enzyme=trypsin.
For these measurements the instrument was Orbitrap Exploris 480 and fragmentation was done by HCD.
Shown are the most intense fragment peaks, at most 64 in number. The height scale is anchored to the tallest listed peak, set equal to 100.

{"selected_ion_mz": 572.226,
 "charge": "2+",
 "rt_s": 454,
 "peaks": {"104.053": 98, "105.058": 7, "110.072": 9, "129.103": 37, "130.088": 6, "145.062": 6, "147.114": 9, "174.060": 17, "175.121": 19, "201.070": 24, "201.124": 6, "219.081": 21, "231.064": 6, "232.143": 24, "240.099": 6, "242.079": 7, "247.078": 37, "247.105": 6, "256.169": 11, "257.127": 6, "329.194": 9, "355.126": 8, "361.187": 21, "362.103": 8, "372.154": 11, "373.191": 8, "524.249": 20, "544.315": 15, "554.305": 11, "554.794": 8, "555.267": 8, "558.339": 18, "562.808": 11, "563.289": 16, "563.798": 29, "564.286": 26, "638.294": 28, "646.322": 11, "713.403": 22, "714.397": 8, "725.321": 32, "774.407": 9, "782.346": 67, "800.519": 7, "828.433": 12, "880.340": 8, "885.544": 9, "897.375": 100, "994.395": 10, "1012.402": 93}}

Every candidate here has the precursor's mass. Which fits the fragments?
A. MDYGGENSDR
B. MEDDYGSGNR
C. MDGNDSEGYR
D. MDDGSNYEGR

D = MDDGSNYEGR.

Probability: 99%
Peaks accounted for: 104.053 = imm M | 105.058 = imm M isotope | 145.062 = internal GS | 175.121 = y(1) | 219.081 = a(2) | 231.064 = internal DD | 232.143 = y(2) | 247.078 = b(2) | 361.187 = y(3) | 362.103 = b(3) | 524.249 = y(4) | 638.294 = y(5) | 725.321 = y(6) | 782.346 = y(7) | 880.340 = y(8)-17 | 897.375 = y(8) | 994.395 = y(9)-18 | 1012.402 = y(9)